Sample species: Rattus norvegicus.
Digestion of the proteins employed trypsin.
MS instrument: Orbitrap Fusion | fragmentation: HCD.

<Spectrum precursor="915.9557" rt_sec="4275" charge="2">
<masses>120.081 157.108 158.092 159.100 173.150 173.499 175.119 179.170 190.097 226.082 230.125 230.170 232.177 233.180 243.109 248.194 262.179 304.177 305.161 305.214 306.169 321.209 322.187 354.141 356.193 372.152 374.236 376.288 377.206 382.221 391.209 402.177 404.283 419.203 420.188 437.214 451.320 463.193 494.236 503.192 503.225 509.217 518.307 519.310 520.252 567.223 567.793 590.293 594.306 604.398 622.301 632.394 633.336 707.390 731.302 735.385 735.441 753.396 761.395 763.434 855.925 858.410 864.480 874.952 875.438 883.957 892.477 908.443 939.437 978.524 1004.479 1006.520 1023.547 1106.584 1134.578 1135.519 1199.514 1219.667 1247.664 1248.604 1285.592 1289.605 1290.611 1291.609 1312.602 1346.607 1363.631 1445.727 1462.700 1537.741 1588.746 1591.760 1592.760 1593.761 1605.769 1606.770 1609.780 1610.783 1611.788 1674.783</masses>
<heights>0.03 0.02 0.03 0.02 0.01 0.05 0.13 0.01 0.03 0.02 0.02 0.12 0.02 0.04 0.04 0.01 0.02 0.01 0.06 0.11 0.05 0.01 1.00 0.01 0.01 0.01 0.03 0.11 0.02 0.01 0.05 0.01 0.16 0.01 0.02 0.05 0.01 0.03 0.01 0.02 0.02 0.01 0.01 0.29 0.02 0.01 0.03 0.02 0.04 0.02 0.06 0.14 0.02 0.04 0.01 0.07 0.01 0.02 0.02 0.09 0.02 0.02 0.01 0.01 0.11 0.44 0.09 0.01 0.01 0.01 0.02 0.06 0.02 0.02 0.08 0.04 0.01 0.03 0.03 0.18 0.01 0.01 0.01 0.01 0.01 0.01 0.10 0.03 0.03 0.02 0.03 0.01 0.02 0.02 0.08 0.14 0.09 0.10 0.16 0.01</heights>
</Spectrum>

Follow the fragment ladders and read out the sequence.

The precursor m/z of 915.9557 at charge 2+ translates to a neutral mass of 1829.897 Da.

y ladder, read from the C-terminal end, beginning with water plus a proton (19.018):
y1 175.119: +156.101 = R
y2 322.187: +147.068 = F
y3 437.214: +115.027 = D
y 939.437: +502.223 = a gap, left open
y 1199.514: +260.077 = possibly E + M
y 1312.602: +113.088 = L/I
Final y -> MH+: 518.30 = possibly D + V, after taking off the terminal +304.21

b series, reading in from the N-terminus, initial value a proton (1.007):
b1 404.283: +403.276 = V with the terminal +304.21
b2 519.310: +115.027 = D
b3 632.394: +113.084 = L/I
b4 763.434: +131.040 = M
b5 892.477: +129.043 = E
b6 1006.520: +114.043 = N
b7 1134.578: +128.058 = Q
b8 1247.664: +113.086 = L/I

From b 1247.664, y 437.214 and the neutral mass: 147.03 = M(+15.99)

With a calculated mass of 1829.898 Da, (tmtpro)-VDIMENQIM(ox)DFR is the matched peptide. The masses do not tell L from I, so that choice is not read from the ladders.

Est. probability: 99%
Ion assignments: y2+ 322.19, p-CH4SO++ 883.96, b2+ 519.31, y10-CH4SO+ 1248.60, b1+ 404.28, b3+ 632.39, y1+ 175.12, a1+ 376.29, y7-CH4SO+ 875.44, tag ion 305.21, y11-CH4SO+ 1363.63, b4+ 763.43, b5+ 892.48, b7+ 1134.58, y2-NH3+ 305.16, b6+ 1006.52, y3+ 437.21, y9-CH4SO+ 1135.52, internal-NQ 243.11, a8+ 1219.67, y1-NH3+ 158.09, b8+ 1247.66, b10-CH4SO+ 1445.73, imm. F 120.08, y3-NH3+ 420.19, a3+ 604.40, y4-CH4SO+ 520.25, y5-CH4SO+ 633.34, internal-NQIM(ox) 503.23, y6-CH4SO+ 761.40, internal-MENQ 503.19, y8-CH4SO+ 1004.48, a7+ 1106.58, y1-H2O+ 157.11, y10+ 1312.60, a5+ 864.48, internal-ENQ 372.15, a6+ 978.52, a4+ 735.44, y3-H2O+ 419.20, y9+ 1199.51, internal-ENQ-H2O 354.14, internal-NQI 356.19, y4-NH3+ 567.22, y7+ 939.44, y2-H2O+ 304.18